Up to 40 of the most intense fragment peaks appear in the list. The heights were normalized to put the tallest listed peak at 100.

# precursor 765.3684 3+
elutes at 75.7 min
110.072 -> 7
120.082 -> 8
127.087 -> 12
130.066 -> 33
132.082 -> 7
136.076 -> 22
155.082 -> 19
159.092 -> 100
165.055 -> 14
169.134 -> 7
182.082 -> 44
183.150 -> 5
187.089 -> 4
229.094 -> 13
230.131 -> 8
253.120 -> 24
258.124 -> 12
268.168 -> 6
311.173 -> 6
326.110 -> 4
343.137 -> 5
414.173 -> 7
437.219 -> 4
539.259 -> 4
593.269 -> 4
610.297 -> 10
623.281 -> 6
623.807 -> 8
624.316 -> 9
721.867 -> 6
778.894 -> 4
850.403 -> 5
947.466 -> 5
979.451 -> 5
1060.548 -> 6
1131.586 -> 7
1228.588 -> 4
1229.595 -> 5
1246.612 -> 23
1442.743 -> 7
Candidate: GPLENLADHLADPVNNNAWAY
P(correct): 99%
Other candidates: none close
Chemical formula: C102H148N28O33
Theoretical neutral mass: 2293.0764 Da
Error: +3.1 ppm
Share of listed intensity explained: 76%
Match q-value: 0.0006
Precursor neutral mass: 2293.083 Da
Cleavage: one end was not made by the enzyme
Identified fragments: {"y1": 182.082, "y2": 253.120, "b2": 155.082, "b3": 268.168, "b9": 947.466, "b10": 1060.548, "b11": 1131.586, "b12": 1246.612, "b12^2+": 623.807, "b14": 1442.743, "b14^2+": 721.867, "b15^2+": 778.894, "b12-NH3": 1229.595, "a2": 127.087, "internal NN": 229.094, "internal AW-CO": 230.131, "internal AW": 258.124, "internal PVN": 311.173, "internal NNN": 343.137, "internal NNNA": 414.173, "internal LADH": 437.219, "internal PVNNN": 539.259, "internal PVNNNA": 610.297, "immonium H": 110.072, "immonium Y": 136.076, "immonium W": 159.092}

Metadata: The peptides come from proteins digested with trypsin. Fragmented using HCD.